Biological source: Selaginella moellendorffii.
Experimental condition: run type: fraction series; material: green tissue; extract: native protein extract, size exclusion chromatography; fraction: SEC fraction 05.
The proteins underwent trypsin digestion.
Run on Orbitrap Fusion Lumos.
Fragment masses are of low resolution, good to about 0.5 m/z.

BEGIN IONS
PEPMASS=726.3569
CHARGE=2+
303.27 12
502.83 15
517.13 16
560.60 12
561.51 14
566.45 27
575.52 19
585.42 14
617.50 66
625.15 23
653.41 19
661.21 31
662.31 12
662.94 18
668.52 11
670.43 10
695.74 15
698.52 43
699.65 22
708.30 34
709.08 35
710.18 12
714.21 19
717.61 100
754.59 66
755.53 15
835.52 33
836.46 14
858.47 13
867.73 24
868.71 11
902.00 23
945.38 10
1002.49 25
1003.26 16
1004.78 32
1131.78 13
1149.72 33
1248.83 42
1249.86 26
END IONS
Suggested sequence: MSGGDHIHGGTVVGK, probability 99%
Elemental formula: C60H98N20O20S
Calculated monoisotopic mass: 1450.6987 Da
Intensity explained: 65%
Bond coverage: 7 of 14
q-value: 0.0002
Precursor neutral mass: 1450.699 Da
Stretches of unproven order: S2-D5, G9-V12, G14-K15
Identified fragments: 303.27 y3, 560.60 y6 or y11^2, 575.52 b12^2, 585.42 b6, 617.50 y7, 625.15 b13^2, 661.21 y14^2, 698.52 b7, 699.65 b7 iso1, 717.61 p-18^2, 754.59 y8, 755.53 y8 iso1, 835.52 b8, 836.46 b8 iso1, 867.73 y9, 868.71 y9 iso1, 1004.78 y10, 1131.78 b12-18, 1149.72 b12, 1248.83 b13, 1249.86 b13 iso1